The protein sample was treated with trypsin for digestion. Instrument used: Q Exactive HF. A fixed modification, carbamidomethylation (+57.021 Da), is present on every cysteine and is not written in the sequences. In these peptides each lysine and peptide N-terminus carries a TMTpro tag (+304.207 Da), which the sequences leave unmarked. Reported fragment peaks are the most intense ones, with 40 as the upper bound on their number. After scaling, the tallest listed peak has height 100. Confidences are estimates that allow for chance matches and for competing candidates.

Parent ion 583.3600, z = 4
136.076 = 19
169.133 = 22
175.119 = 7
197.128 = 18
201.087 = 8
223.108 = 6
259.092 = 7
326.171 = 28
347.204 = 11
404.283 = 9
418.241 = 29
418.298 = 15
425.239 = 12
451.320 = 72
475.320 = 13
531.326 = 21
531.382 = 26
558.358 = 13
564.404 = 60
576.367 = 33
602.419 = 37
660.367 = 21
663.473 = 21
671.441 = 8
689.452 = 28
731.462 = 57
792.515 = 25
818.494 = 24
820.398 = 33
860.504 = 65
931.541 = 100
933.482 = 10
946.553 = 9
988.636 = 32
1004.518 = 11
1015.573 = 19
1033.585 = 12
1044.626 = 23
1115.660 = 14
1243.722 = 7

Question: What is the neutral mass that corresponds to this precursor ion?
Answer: Applying (m/z − 1.00728) × 4 yields 2329.411 Da.

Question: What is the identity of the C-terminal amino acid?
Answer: Lysine (K)

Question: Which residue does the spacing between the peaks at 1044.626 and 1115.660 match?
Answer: Gap 71.034: alanine (A), residue mass 71.037.

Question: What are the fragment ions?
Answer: y1 +K (451.320); y2 +L (564.404); y3 +V (663.473); y4 +E (792.515); y6 +PV (988.636); b1 +I (418.298); b2 +I (531.382); b3 +A (602.419); b4 +E (731.462); b5 +E (860.504); b6 +A (931.541); b7 +I (1044.626); b8 +A (1115.660); b10 +AG (1243.722); int. VP-CO (169.133); int. VP (197.128); int. AE (201.087); int. EE (259.092); int. PVE (326.171); int. VPVE (425.239)

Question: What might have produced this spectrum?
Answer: IIAEEAIAAGVPVEVLK
Match confidence: very strong

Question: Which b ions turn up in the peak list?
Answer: b1, b2, b3, b4, b5, b6, b7, b8 and b10.